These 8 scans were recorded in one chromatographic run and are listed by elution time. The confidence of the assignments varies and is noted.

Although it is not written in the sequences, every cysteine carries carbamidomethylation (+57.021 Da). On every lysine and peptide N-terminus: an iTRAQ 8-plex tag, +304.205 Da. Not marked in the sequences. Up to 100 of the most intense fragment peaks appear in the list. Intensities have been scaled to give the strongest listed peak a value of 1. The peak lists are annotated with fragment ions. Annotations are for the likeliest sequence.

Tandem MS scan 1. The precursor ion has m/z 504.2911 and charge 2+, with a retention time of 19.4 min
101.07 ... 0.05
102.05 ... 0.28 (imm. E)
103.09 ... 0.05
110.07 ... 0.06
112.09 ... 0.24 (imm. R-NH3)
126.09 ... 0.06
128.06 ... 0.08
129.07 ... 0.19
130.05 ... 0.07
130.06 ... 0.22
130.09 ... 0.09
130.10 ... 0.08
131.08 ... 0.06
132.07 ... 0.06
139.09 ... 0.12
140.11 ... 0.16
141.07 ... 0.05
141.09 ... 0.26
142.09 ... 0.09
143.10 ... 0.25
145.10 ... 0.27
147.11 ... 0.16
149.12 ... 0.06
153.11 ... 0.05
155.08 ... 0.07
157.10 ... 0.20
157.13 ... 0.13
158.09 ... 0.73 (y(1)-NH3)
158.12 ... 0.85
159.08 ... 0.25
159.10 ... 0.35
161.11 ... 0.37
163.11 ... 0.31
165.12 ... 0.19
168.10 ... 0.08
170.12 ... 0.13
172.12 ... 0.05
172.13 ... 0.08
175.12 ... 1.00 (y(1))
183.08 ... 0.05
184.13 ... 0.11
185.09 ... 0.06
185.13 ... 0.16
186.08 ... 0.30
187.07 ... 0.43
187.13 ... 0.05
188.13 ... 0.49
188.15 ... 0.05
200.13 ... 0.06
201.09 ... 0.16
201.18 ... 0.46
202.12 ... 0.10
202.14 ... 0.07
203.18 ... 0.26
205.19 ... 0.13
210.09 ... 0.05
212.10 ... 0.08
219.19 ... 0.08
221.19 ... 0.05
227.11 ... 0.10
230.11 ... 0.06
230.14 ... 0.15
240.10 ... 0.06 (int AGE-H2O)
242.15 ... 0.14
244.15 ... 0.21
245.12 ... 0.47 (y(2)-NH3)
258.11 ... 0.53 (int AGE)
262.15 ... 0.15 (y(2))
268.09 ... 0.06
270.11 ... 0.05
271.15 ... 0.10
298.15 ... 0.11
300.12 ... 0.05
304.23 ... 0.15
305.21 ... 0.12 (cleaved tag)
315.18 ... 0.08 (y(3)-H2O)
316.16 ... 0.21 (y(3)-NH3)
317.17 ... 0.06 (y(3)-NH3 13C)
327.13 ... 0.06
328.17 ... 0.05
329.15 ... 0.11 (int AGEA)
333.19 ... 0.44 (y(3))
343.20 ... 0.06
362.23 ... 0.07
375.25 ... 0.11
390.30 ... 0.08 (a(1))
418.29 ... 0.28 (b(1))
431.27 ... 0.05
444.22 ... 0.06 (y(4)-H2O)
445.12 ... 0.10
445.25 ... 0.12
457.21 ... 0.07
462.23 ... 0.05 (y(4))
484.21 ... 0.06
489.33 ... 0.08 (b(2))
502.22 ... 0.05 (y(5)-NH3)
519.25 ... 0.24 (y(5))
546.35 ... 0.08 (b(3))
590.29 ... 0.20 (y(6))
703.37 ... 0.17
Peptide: IAGEASR, probability 0.90

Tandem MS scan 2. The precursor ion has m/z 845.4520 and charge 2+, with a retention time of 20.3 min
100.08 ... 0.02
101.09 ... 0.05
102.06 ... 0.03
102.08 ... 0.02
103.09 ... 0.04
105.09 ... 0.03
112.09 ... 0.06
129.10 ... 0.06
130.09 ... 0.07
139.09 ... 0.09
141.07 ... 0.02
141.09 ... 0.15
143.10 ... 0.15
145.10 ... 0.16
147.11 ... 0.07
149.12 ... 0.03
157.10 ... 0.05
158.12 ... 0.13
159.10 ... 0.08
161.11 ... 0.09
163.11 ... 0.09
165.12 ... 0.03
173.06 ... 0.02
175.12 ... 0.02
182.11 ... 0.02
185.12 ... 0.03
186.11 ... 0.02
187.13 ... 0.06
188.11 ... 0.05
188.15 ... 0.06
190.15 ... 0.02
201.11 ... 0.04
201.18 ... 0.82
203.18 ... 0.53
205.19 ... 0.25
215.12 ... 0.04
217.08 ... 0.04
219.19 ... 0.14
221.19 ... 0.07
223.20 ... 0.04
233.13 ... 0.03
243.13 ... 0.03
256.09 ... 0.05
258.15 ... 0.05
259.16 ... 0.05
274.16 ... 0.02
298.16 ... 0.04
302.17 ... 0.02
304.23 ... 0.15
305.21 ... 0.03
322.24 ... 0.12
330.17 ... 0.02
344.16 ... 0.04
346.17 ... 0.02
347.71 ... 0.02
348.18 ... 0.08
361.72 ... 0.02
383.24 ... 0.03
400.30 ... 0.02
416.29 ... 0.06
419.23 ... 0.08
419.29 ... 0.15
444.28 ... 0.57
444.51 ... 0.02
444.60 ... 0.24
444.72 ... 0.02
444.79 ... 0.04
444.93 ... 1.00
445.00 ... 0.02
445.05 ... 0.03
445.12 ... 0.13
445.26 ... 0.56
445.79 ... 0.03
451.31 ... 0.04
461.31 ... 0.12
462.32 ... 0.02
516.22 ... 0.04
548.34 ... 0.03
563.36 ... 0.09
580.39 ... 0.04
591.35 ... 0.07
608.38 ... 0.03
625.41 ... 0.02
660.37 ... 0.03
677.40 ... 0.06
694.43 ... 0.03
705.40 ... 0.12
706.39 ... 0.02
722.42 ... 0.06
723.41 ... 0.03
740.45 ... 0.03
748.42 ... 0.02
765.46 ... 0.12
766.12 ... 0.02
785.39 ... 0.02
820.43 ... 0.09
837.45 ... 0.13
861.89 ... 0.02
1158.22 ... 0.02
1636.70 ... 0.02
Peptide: unidentified

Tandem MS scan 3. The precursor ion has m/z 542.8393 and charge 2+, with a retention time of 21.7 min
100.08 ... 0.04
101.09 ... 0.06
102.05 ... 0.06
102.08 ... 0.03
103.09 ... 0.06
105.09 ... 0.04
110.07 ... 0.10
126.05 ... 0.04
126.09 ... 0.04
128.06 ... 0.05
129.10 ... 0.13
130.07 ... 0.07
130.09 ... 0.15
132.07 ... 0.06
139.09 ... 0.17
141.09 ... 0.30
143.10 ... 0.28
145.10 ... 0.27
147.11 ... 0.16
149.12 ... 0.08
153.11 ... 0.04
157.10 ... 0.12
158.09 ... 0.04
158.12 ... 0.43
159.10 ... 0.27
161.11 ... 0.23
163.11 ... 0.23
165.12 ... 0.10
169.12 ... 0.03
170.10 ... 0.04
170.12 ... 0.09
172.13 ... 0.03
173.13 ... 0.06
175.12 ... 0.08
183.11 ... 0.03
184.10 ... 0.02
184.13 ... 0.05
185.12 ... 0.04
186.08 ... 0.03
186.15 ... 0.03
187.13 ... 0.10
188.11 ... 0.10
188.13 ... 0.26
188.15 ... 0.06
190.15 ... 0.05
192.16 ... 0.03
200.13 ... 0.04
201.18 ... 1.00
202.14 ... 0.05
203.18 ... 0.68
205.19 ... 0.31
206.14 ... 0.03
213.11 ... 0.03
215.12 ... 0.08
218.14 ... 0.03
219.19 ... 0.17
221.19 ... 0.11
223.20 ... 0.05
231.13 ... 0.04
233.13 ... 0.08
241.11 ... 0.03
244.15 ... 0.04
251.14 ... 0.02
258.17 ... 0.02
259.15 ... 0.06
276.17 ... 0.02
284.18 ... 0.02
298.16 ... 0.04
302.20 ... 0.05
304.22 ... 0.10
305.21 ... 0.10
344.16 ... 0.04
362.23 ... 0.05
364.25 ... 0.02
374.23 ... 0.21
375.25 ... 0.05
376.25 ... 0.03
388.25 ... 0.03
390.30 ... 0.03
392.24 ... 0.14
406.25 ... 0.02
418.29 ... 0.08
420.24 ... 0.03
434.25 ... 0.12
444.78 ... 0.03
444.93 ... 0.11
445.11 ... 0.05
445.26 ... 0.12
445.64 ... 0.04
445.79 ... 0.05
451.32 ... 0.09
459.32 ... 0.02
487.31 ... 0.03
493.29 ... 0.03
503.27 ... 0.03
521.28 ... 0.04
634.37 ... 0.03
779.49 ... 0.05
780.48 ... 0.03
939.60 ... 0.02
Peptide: not identified

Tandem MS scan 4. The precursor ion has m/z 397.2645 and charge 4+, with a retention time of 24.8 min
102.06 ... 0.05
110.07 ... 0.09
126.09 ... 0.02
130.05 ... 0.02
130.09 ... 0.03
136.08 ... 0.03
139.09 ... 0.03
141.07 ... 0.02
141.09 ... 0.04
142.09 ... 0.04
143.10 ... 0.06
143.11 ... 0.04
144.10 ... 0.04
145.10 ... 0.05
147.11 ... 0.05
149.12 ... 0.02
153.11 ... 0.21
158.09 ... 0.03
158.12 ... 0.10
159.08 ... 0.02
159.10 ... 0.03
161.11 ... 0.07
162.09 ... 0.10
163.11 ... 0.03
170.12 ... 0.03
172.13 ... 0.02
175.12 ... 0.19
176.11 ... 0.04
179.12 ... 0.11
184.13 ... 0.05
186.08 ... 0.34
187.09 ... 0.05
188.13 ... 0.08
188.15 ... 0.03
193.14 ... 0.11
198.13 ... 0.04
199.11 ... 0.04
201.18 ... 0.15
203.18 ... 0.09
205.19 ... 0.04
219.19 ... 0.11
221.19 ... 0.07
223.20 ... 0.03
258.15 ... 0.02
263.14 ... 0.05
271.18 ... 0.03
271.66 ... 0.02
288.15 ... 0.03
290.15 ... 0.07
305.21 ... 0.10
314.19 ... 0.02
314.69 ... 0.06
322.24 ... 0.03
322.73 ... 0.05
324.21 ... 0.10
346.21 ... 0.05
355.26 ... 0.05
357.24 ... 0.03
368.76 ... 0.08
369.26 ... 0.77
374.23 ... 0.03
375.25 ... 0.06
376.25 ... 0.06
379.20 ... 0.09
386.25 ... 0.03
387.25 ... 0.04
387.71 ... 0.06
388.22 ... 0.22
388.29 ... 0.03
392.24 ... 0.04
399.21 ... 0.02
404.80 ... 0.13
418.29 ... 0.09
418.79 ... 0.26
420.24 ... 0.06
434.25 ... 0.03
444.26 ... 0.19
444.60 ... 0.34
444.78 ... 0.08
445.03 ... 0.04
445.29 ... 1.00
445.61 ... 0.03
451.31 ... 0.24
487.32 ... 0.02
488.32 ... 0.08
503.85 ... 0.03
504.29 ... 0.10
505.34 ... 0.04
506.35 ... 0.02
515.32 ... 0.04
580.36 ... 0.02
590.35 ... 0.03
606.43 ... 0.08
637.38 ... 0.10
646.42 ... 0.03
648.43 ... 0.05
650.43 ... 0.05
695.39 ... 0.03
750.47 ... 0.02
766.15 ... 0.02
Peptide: not identified

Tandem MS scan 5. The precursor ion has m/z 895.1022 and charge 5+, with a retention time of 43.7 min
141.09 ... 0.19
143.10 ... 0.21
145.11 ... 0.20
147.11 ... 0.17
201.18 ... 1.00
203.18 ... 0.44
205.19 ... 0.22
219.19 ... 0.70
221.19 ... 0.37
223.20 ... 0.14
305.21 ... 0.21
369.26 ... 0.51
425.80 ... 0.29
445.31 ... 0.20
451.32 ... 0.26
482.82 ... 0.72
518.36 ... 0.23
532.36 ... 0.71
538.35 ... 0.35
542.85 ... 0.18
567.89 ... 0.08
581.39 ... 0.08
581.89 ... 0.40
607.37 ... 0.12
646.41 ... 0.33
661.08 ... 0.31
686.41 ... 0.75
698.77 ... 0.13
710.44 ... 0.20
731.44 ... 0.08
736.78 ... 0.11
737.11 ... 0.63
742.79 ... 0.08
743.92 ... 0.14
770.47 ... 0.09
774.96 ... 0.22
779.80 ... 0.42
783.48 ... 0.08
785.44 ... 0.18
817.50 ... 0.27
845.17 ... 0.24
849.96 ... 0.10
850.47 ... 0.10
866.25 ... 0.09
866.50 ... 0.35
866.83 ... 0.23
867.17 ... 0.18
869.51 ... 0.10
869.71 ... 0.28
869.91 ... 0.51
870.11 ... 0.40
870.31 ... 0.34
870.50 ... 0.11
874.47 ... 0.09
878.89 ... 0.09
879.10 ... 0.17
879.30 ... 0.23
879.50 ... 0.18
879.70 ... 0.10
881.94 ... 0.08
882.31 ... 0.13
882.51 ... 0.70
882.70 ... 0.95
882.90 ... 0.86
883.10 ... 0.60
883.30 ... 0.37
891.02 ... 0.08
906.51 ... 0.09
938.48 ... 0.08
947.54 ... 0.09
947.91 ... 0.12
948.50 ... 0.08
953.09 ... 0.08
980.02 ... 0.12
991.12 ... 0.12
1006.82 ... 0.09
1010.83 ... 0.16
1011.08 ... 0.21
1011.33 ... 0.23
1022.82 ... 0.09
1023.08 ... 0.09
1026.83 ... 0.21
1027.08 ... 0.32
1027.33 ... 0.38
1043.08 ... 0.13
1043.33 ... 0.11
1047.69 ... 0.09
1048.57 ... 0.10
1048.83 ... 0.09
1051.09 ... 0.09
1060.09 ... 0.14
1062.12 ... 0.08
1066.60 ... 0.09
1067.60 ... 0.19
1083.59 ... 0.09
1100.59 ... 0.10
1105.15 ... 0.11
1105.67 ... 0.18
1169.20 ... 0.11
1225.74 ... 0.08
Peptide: unidentified

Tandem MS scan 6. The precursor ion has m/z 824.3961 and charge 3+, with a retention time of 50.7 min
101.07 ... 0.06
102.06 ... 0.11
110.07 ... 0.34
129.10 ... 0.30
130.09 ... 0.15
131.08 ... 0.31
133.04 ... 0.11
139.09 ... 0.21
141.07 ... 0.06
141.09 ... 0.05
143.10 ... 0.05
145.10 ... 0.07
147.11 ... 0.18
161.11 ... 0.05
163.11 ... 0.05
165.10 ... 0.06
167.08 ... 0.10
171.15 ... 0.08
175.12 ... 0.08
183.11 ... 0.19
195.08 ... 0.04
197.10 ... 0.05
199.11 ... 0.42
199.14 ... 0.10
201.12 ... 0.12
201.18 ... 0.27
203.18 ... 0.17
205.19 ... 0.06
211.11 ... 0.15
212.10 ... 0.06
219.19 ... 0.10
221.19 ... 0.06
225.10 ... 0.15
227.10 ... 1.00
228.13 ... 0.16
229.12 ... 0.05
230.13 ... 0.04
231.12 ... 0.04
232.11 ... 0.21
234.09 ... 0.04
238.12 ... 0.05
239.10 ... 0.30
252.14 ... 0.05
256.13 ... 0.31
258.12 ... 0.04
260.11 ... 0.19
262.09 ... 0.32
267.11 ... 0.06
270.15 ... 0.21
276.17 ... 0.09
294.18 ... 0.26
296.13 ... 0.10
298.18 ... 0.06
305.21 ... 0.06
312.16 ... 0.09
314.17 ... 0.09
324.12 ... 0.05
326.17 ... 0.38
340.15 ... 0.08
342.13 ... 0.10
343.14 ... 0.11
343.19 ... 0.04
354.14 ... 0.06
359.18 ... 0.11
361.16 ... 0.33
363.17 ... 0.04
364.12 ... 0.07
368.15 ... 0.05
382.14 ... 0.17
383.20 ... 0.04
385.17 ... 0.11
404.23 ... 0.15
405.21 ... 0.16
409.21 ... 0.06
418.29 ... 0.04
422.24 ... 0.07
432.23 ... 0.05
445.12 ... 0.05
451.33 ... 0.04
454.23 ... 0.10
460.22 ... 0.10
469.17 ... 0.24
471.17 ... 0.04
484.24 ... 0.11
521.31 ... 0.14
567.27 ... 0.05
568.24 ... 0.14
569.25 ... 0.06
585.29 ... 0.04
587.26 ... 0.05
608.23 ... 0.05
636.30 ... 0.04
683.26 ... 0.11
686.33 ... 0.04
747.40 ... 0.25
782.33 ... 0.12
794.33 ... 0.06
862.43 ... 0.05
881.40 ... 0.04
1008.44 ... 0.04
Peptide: no confident match

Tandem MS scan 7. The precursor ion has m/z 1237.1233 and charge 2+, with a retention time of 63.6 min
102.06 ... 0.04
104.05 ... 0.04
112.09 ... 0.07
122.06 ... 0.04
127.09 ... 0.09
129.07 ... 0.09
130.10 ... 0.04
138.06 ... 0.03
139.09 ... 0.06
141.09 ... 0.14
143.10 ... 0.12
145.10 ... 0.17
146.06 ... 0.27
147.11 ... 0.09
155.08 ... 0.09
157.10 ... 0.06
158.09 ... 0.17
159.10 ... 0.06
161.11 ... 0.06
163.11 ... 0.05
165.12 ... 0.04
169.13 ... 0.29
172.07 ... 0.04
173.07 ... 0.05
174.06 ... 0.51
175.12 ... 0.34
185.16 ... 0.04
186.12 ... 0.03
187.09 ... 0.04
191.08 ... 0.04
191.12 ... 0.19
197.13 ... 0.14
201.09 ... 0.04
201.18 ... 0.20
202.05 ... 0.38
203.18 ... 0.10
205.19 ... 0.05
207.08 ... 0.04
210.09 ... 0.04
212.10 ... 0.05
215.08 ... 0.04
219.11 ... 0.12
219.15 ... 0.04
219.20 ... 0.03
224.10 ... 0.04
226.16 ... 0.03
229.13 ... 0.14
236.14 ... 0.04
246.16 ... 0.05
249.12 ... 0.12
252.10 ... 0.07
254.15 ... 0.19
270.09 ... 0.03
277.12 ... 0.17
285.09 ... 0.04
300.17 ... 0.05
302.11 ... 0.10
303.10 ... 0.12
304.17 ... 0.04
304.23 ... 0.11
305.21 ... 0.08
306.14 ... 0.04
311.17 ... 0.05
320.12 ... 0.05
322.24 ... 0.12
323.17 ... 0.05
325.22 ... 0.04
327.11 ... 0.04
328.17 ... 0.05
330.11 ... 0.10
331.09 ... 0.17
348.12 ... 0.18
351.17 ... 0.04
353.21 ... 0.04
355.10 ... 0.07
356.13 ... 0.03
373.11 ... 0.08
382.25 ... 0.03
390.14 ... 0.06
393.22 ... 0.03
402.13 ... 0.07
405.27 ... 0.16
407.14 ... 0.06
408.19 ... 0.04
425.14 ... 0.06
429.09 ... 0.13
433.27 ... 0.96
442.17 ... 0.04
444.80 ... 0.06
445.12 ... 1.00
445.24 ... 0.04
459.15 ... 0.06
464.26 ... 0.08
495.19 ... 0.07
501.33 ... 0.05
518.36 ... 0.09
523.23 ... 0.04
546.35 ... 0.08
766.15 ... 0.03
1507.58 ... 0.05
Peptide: no peptide assigned

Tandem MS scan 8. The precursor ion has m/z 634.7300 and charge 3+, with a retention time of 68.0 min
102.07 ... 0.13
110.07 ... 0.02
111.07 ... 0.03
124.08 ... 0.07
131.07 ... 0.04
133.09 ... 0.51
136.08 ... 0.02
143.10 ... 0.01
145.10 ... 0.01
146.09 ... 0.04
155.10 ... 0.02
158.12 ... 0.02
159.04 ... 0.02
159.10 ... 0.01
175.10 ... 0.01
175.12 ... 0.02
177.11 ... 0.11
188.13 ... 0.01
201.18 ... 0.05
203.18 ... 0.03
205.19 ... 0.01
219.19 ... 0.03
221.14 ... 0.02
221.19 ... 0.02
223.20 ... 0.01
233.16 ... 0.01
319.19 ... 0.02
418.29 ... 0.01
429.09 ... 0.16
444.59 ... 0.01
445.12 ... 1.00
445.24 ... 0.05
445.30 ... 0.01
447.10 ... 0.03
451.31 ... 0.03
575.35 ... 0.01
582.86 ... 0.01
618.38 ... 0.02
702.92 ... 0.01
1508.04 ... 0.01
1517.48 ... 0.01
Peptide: unidentified

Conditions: Sample source (organism): Rattus rattus. Recorded for this sample: material: INS-1E insulinoma cells; strain: INS-1E. Digestion: trypsin. Measured on LTQ Orbitrap Velos (HCD).